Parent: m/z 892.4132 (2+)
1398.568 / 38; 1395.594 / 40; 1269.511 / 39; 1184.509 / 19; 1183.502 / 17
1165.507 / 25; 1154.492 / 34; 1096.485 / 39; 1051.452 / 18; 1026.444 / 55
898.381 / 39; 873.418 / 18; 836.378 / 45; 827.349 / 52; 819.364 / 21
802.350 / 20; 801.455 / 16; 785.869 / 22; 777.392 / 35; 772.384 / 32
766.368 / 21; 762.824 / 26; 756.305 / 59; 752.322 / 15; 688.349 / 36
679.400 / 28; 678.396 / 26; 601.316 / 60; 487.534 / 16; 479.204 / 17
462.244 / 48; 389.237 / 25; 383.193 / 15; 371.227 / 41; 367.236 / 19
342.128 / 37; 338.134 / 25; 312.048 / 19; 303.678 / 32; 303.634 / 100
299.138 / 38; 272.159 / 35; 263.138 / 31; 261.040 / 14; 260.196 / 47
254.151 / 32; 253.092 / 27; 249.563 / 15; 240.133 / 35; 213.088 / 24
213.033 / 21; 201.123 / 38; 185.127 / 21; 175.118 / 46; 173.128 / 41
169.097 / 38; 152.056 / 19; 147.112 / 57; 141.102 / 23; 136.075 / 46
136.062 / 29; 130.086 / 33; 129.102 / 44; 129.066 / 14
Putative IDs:
  HDLDRDC(cam)ALSPDELK: near certain, 99%
Theoretical neutral mass: 1782.8207 Da; Precursor mass error: -4.9 ppm; Intensity explained: 34%; Backbone bonds with an ion: 7 of 14; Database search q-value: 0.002; Protein match: Mitochondrial Rho GTPase 1 (RHOT1, Q8IXI2); Species: Homo sapiens; Precursor neutral mass: 1782.812 Da
Interpreted peaks:
147.112  y1+
260.196  y2+
389.237  y3+
601.316  y5+
688.349  y6+
766.368  y13++
253.092  b2+
752.322  b6+
1096.485  b9+
1183.502  b10+
1395.594  b12+
762.824  b13++
819.364  b14++
129.102  y1-H2O+
130.086  y1-NH3+
371.227  y3-H2O+
1165.507  b10-H2O+
254.151  internal-ALS-H2O
272.159  internal-ALS
342.128  internal-PDE
1184.509  b10+ M+1

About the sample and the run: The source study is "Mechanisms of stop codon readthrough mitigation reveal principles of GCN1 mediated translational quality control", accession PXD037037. The study covers Caenorhabditis elegans and Homo sapiens. The proteins had been digested by trypsin. Run on Q Exactive HF, fragmented with HCD.